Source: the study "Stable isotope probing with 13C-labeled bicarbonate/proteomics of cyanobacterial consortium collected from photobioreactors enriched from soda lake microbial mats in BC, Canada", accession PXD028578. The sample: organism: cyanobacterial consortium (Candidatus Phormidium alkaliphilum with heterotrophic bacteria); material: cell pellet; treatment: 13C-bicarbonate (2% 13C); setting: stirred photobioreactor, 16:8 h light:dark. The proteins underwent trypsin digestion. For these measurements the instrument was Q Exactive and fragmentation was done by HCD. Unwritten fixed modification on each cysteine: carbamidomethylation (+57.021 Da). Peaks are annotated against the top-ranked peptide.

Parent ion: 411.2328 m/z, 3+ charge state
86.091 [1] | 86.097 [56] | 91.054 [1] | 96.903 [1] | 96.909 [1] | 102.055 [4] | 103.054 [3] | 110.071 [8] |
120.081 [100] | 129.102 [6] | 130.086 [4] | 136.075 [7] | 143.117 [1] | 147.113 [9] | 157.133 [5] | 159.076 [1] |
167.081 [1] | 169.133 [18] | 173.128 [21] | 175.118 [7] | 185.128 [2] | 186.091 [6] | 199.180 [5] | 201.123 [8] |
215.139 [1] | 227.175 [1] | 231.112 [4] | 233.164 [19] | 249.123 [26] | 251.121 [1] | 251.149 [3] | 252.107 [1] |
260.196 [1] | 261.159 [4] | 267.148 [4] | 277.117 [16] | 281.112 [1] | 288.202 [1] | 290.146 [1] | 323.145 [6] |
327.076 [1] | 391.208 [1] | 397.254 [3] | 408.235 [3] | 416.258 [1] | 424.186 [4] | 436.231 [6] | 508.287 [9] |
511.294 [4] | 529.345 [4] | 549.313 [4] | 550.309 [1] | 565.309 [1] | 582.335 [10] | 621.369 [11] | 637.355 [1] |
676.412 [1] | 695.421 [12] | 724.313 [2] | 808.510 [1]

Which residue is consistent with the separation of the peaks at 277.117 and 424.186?
The spacing comes out at 147.069. That corresponds to phenylalanine (F), residue mass 147.068.

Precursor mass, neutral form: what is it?
1230.677 Da [(m/z − 1.00728) × 3].

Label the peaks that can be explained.
m/z 86.10: immonium L/I
m/z 102.06: immonium E
m/z 110.07: immonium H
m/z 120.08: immonium F
m/z 129.10: y1-H2O
m/z 130.09: y1-NH3
m/z 147.11: y1
m/z 157.13: IA-CO internal
m/z 185.13: IA internal
m/z 199.18: II-CO internal
m/z 227.18: II internal
m/z 233.16: FI-CO internal
m/z 249.12: a2
m/z 251.15: HI internal
m/z 252.11: NH internal
m/z 260.20: y2
m/z 261.16: FI internal
m/z 277.12: b2
m/z 323.15: ANH internal
m/z 397.25: y3
m/z 424.19: b3
m/z 436.23: IANH internal
m/z 511.29: y4
m/z 565.31: y5-NH3
m/z 582.34: y5
m/z 695.42: y6
m/z 808.51: y7

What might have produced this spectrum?
FEFIIANHIK
Match confidence: 99%

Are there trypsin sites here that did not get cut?
None present.